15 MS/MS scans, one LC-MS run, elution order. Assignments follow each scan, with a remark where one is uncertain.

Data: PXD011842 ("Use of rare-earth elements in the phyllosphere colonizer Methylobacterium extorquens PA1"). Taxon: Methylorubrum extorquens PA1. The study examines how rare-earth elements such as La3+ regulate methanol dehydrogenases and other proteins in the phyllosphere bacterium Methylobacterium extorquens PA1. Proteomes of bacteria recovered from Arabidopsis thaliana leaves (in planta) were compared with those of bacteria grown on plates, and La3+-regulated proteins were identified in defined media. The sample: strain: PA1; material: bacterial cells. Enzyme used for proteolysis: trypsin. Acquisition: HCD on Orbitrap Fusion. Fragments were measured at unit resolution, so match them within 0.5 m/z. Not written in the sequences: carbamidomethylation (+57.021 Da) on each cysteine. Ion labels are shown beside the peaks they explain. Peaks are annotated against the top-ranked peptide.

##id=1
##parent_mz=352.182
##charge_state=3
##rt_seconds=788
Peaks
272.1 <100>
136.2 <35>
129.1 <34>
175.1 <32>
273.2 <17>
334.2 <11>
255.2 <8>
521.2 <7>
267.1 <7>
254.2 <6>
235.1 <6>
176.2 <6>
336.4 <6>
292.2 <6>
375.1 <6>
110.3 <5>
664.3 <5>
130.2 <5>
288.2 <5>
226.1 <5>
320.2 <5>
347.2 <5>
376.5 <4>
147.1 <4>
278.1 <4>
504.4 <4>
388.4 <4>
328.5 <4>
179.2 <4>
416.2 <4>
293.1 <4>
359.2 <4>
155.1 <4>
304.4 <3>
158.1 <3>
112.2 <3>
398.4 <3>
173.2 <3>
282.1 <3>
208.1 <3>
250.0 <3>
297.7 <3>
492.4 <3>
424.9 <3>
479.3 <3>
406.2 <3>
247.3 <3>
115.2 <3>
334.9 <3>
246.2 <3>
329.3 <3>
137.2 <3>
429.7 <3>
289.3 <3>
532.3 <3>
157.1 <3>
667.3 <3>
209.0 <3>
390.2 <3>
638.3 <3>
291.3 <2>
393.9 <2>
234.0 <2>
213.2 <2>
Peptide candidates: none found

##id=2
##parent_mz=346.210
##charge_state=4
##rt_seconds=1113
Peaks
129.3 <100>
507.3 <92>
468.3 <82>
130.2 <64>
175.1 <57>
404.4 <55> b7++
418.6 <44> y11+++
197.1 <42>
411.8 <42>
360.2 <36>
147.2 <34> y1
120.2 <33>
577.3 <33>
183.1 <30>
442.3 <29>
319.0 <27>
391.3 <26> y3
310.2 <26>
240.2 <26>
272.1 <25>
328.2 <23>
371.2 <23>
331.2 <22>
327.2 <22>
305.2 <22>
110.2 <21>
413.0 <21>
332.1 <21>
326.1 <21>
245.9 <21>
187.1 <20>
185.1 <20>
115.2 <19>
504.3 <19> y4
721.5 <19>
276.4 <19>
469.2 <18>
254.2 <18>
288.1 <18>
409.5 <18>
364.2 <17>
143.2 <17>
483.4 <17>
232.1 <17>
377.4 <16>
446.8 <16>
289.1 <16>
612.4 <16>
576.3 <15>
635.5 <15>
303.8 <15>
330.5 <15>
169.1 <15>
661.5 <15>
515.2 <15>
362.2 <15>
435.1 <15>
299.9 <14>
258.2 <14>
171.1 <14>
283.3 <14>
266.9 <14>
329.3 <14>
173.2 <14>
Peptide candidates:
1) KPKRPLSALDEK - 0.95
PTMs: none
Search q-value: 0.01
Stretches of unproven order: P2-S7, D10-E11

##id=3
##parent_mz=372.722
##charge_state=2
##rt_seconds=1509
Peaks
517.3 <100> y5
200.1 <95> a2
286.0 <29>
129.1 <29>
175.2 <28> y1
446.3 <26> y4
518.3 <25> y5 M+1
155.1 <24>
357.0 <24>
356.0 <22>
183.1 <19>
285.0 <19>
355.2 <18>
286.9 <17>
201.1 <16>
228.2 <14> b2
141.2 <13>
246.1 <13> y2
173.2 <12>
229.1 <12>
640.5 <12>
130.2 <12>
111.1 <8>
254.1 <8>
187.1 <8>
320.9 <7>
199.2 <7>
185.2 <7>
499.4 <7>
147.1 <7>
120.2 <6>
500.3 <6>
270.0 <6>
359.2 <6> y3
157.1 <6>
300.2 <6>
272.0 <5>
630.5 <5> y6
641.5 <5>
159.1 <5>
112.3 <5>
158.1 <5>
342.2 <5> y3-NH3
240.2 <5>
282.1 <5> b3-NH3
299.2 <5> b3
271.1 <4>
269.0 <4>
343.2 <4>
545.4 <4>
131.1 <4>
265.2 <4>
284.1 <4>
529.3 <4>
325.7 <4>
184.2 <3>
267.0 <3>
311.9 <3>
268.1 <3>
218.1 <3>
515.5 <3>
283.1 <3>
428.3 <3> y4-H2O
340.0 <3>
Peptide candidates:
1) NIASLAR - 0.95
PTMs: none
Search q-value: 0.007
From protein: Fructose-1,6-bisphosphatase (glpX, A0A1S1NZH6)
Position in protein: 155-161
Stretches of unproven order: none

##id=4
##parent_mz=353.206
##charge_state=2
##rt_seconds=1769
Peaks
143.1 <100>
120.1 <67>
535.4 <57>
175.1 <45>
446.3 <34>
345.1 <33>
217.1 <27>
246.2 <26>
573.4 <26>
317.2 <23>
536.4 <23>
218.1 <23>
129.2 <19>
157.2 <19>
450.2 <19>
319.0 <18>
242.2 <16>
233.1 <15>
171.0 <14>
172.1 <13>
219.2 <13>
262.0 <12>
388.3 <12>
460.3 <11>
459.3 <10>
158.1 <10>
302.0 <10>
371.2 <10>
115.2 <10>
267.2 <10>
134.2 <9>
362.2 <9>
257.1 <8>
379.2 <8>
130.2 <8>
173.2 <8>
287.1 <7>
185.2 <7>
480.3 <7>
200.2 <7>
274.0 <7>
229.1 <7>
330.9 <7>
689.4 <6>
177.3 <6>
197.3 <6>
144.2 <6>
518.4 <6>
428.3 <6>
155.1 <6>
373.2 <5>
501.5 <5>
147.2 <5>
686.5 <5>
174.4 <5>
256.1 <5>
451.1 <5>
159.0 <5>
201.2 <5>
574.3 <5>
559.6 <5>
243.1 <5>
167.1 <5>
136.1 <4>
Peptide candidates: unassigned

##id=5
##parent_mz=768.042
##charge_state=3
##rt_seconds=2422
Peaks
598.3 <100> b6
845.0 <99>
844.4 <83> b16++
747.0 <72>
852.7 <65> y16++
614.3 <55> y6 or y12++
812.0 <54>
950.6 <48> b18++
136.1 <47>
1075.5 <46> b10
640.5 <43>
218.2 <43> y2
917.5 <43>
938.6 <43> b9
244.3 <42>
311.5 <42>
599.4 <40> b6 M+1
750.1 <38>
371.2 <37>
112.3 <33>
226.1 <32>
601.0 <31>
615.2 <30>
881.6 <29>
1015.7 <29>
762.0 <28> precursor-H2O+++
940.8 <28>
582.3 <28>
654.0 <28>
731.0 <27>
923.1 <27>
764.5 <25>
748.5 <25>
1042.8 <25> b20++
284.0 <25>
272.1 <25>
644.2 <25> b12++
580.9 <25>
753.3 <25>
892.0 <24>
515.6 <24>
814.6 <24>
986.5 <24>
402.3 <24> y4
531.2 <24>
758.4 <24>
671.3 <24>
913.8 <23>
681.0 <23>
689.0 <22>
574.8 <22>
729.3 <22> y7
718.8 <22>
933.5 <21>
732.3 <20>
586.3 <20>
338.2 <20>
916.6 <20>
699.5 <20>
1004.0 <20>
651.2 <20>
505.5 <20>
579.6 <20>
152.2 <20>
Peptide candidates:
1) SAARPDPQDHPDATLDPDAIAK via the M+1 peak - 0.85
PTMs: none
Stretches of unproven order: S1-D6, P7-D9, P11-D12, A13-L15, P17-D18, A19-I20, A21-K22

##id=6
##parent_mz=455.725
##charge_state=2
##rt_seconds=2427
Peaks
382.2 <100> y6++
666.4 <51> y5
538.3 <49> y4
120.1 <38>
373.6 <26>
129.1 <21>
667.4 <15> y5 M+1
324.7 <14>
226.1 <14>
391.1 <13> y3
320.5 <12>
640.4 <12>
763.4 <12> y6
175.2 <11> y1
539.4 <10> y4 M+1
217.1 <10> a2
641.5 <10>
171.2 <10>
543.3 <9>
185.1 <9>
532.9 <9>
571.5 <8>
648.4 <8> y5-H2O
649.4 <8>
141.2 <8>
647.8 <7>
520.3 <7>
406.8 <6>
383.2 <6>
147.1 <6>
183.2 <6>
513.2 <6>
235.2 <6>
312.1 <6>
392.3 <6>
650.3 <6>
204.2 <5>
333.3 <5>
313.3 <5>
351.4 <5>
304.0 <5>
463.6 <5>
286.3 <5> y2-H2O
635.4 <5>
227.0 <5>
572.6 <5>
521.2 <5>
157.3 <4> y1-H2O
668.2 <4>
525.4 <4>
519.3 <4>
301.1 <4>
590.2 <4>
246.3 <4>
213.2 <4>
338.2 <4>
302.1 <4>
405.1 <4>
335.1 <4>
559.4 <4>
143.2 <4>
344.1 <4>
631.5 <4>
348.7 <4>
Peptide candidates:
1) FPQFSER - 0.95
PTMs: none
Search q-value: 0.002
From protein: Phosphoenolpyruvate carboxylase (ppc, A0A1S1P929)
Position in protein: 863-869
Stretches of unproven order: S5-E6

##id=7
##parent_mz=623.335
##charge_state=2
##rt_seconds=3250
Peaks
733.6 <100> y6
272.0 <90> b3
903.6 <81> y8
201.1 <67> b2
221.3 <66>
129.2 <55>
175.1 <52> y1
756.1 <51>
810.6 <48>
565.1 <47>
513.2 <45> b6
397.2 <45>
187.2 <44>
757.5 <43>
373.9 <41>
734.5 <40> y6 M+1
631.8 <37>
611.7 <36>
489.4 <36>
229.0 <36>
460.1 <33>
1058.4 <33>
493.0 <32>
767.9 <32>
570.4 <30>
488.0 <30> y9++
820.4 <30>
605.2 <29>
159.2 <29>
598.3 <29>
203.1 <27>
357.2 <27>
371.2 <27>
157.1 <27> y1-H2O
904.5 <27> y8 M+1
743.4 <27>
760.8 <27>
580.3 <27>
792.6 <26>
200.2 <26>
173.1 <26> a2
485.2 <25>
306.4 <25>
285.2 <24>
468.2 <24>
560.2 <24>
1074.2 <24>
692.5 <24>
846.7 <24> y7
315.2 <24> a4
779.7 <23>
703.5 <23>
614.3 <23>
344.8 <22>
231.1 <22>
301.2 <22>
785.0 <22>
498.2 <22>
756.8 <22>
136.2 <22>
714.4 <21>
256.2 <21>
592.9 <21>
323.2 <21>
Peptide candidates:
1) AEAAGITVIMNR - 0.90
PTMs: none
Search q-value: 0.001
Stretches of unproven order: A1-E2, T7-N11

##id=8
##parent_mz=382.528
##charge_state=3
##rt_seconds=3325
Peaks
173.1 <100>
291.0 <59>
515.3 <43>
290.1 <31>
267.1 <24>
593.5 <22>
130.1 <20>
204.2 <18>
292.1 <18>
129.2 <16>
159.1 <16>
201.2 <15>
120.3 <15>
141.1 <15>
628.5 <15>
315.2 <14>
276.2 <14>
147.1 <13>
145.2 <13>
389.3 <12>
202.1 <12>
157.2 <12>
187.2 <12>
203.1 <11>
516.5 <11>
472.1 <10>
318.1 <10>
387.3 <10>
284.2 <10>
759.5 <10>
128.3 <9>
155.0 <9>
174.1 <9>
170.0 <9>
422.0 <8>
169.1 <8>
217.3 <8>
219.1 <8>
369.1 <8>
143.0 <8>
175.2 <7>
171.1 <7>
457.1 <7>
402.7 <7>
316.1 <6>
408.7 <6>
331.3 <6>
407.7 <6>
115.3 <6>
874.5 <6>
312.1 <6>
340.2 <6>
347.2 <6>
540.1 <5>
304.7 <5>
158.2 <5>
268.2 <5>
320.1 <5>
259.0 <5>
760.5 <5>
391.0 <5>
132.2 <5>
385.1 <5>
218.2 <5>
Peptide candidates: unassigned

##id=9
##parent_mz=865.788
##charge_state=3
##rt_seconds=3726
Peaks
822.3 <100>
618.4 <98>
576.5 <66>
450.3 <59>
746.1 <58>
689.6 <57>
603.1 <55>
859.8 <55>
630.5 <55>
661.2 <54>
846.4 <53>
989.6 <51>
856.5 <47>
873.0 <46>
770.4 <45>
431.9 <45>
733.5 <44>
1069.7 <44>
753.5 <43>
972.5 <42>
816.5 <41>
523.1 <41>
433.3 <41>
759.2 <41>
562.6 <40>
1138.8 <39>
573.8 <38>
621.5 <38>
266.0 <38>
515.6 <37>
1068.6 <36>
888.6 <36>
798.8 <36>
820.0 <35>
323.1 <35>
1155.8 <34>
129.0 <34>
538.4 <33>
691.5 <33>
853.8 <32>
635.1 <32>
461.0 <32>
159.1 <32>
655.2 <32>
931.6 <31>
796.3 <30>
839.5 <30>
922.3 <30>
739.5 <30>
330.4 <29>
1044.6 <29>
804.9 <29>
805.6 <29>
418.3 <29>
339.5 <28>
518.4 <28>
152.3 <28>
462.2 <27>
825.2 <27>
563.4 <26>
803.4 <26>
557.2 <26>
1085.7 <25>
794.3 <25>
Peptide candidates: no confident match

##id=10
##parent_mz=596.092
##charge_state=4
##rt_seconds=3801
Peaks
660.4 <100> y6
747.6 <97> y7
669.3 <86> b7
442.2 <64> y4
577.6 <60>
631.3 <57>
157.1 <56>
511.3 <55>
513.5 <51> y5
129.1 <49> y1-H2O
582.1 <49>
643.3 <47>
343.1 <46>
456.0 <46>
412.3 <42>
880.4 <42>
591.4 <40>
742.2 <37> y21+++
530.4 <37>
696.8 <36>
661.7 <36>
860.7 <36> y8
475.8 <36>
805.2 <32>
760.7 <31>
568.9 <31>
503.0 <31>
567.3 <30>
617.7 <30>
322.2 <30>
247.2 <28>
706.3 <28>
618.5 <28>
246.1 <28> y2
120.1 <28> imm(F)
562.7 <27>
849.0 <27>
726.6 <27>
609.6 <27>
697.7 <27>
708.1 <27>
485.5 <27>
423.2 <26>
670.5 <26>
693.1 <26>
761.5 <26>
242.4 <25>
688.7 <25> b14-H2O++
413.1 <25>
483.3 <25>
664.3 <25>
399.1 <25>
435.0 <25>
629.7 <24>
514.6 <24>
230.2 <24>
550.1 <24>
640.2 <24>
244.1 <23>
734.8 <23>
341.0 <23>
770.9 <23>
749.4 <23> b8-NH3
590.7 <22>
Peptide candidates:
1) ASPDKAVPLSKGEIQLSFAPVVK - 0.99
PTMs: none
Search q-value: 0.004
From protein: DegQ family serine endoprotease (KEC54_12565, A0A1P8QUM7)
Position in protein: 37-59
Stretches of unproven order: A1-S2, P3-V7, P8-Q15, P20-V21, V22-K23

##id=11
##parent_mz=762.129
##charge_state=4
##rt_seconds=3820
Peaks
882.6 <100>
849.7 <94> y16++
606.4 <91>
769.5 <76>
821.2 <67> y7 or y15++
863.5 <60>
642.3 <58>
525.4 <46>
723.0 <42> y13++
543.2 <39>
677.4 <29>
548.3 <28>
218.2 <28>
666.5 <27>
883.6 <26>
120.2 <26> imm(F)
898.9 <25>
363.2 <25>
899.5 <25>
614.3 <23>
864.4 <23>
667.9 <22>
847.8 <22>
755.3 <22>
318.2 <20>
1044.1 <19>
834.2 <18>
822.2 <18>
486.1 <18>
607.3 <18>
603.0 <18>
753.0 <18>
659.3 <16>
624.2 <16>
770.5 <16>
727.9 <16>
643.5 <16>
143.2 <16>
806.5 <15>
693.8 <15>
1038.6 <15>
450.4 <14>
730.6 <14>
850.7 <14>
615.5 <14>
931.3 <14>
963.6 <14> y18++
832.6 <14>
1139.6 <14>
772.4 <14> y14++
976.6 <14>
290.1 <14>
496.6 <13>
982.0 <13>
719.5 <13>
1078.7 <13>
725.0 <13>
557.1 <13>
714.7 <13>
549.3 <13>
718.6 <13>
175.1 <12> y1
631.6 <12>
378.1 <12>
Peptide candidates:
1) GKTAELFAAACEVGPVLAGRPESEQAACR - 0.65

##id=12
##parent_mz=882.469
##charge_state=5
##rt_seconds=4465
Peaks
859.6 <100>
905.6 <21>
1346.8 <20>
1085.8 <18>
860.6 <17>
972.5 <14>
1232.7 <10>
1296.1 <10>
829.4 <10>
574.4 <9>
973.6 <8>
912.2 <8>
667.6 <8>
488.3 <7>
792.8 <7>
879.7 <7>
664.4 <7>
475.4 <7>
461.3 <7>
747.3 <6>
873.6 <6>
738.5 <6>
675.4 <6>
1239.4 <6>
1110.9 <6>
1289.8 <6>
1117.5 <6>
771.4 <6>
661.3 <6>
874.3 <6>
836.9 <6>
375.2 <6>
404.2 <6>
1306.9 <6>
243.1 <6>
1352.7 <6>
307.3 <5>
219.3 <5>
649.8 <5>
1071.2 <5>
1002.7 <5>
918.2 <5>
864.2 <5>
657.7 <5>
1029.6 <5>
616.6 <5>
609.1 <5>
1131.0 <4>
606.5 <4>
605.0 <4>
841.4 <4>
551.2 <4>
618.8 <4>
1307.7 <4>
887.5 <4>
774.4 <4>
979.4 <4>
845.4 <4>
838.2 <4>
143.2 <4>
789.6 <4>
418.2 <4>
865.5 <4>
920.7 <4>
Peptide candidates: unknown

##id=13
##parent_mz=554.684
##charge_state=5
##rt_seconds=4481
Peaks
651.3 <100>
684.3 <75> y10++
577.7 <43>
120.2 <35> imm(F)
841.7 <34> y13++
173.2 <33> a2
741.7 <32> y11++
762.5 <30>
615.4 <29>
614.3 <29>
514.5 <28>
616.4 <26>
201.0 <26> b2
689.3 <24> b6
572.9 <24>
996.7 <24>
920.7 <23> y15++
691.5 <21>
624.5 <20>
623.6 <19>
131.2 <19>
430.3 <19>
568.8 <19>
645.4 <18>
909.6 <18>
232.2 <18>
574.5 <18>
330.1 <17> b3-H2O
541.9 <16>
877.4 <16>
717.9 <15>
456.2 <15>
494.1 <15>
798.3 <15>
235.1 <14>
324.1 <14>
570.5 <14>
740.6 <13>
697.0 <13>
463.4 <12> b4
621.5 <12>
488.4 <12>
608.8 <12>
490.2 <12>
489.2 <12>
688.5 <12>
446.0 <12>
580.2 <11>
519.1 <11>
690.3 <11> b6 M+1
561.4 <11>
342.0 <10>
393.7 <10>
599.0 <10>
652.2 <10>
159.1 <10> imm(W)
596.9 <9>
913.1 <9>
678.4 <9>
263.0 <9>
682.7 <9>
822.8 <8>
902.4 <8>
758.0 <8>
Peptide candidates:
1) TVFDPEIQSASLDHALWFHRPFR - 0.98
PTMs: none
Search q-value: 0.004
Stretches of unproven order: T1-V2, F3-D4, P5-E6, I7-Q8, S9-A10, S11-L12, H14-R23

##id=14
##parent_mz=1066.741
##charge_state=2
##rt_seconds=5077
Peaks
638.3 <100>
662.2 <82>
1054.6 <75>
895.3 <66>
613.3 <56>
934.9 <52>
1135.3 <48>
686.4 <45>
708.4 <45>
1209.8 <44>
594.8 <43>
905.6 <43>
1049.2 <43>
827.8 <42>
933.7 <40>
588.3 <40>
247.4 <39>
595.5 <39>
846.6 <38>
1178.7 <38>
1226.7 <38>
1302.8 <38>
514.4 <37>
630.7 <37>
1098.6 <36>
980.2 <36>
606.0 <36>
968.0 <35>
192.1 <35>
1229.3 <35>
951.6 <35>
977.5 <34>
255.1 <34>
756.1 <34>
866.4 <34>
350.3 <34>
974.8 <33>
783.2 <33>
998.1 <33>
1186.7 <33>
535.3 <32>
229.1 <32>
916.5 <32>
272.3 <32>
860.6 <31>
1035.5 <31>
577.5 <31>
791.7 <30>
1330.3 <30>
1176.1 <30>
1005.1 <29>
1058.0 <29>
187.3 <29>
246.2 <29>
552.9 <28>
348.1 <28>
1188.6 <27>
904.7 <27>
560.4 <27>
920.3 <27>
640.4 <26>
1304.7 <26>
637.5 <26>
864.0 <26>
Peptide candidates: none found

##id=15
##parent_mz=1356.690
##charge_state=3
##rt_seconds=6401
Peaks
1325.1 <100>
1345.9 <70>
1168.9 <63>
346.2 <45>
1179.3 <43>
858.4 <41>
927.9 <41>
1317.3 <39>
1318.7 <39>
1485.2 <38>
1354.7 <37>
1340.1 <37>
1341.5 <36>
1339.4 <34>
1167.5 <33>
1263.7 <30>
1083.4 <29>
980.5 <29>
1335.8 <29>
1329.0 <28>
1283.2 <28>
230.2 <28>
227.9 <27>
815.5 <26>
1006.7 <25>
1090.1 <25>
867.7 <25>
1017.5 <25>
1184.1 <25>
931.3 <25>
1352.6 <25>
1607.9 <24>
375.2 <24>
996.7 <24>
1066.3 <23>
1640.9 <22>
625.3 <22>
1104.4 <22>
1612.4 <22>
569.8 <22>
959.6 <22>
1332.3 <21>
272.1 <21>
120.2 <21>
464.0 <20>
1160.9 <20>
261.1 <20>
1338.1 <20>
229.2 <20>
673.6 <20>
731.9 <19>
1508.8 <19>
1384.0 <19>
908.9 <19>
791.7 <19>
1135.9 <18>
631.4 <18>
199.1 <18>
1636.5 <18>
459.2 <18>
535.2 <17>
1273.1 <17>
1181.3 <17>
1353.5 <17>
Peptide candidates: none found